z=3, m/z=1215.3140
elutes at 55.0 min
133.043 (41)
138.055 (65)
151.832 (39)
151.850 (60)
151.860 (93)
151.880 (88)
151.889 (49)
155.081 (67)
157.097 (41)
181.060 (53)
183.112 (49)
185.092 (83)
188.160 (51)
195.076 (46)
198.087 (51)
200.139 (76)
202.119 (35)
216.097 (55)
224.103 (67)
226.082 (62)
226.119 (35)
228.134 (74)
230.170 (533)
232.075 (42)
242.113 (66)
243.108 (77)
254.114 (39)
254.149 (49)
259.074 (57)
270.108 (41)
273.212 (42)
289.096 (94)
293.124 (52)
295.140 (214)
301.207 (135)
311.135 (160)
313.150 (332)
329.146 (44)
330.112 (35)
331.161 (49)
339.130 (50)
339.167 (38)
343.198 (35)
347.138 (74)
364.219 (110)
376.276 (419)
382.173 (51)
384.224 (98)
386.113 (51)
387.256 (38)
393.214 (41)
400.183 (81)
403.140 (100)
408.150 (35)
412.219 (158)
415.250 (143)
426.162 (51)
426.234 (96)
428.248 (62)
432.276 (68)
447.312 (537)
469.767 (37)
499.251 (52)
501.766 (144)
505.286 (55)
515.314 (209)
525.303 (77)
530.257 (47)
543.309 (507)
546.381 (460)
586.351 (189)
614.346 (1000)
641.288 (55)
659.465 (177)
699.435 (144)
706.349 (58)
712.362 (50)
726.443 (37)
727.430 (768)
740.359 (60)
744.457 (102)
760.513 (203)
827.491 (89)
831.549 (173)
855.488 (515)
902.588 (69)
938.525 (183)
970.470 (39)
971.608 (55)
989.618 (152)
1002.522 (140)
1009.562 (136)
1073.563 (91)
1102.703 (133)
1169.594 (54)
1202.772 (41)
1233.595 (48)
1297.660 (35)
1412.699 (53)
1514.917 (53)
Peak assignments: 614.346 = b4 | 727.430 = b5 | 447.312 = y2 | 230.170 = tag ion | 855.488 = b6 | 543.309 = b3 | 546.381 = y3 | 376.276 = y1 | 313.150 = internal-PSQ | 295.140 = internal-PSQ-H2O | 515.314 = a3 | 760.513 = y5 | 586.351 = a4 | 938.525 = b7-CH4SO | 659.465 = y4 | 831.549 = y6 | 412.219 = internal-PSQV | 989.618 = y8 | 699.435 = a5 | 415.250 = b2 | 1002.522 = b7 | 1009.562 = b8-CH4SO | 301.207 = b1 | 1102.703 = y9 | 403.140 = internal-C(+57.02)QN | 289.096 = internal-C(+57.02)Q | 1073.563 = b8 | 827.491 = a6 | 185.092 = internal-SP | 400.183 = internal-SPSQ | 525.303 = b3-H2O | 243.108 = internal-NQ | 200.139 = internal-NL-CO | 347.138 = internal-QM(+15.99)A | 228.134 = internal-NL | 902.588 = y7 | 155.081 = internal-PG | 224.103 = internal-PGS-H2O | 242.113 = internal-PGS | 428.248 = internal-SQVL | 216.097 = internal-SQ | 971.608 = y8-H2O | 1169.594 = b9-CH4SO | 198.087 = internal-SQ-H2O | 331.161 = internal-SAAT | 1233.595 = b9 | 329.146 = internal-PGSS | 232.075 = internal-AC(+57.02) | 273.212 = a1 | 157.097 = internal-SP-CO | 133.043 = imm(C(cam)) | 270.108 = internal-DPG | 387.256 = a2 | 343.198 = internal-LSAA | 1297.660 = b10-CH4SO
Interpretation: (+229.16)-ANQAIQM(+15.99)AC(+57.02)QNLVDPGSSPSQVLSAATIVAK(+229.16)
Confidence: 0.99
Monoisotopic mass: 3642.9115 Da
Error: +2.4 ppm
Backbone bonds with an ion: 18 of 30
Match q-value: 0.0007
Neutral mass: 3642.920 Da
Stretches of unproven order: Q10-V22

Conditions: Sample organism: Rattus norvegicus. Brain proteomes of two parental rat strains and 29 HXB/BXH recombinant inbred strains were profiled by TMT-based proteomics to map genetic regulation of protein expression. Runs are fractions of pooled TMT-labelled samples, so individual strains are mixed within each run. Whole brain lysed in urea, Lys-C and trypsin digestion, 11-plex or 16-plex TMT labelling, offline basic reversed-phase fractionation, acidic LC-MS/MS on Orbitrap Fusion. Recorded for this sample: material: whole brain. Protein cleavage by trypsin. For these measurements the instrument was Orbitrap Fusion and fragmentation was done by HCD.